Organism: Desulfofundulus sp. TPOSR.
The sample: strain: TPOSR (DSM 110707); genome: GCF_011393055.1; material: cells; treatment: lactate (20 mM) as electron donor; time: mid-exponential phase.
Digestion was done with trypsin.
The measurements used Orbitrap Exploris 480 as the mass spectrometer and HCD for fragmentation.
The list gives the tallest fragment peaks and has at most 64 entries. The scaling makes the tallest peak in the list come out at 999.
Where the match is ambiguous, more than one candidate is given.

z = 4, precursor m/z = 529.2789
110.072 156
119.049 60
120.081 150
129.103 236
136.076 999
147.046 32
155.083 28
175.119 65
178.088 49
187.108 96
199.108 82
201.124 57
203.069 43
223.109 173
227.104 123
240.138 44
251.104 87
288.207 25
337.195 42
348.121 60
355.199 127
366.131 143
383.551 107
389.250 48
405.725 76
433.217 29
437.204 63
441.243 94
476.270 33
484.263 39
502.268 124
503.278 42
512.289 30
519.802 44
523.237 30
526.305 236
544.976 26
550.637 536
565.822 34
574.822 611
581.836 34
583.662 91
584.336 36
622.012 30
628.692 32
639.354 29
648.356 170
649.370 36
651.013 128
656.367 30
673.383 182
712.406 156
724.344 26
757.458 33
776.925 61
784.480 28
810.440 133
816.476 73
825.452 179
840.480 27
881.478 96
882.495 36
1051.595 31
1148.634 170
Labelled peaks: 175.119 -> y1 +R; 288.207 -> y2 +I; 389.250 -> y3 +T; 673.383 -> y5 +FH; 337.195 -> y5^2; 810.440 -> y6 +H; 405.725 -> y6^2; 881.478 -> y7 +A; 441.243 -> y7^2; 1148.634 -> y10 +PGI; 574.822 -> y10^2; 383.551 -> y10^3; 648.356 -> y11^2 +F; 712.406 -> y12^2 +K; 776.925 -> y13^2 +E; 825.452 -> y14^2 +P; 550.637 -> y14^3; 583.662 -> y15^3 +V; 651.013 -> y17^3 +SD; 251.104 -> b2 +YS; 366.131 -> b3 +D; 565.822 -> y10-H2O^2; 639.354 -> y11-H2O^2; 348.121 -> b3-H2O; 223.109 -> a2; 155.083 -> int. PG; 199.108 -> int. PE-CO; 203.069 -> int. SD; 227.104 -> int. PE; 355.199 -> int. PEK; 502.268 -> int. PEKF; 110.072 -> immonium H; 120.081 -> immonium F; 136.076 -> immonium Y
Top candidate: YSDVPEKFPGIAHFHTIR (almost certain, 99%)
Molecular formula: C99H144N26O26
Theoretical neutral mass: 2113.0745 Da
Share of listed intensity explained: 77%
Protein match: Dissimilatory sulfite reductase alpha subunit (SAMN02745219_00872, A0A1M6D9M2)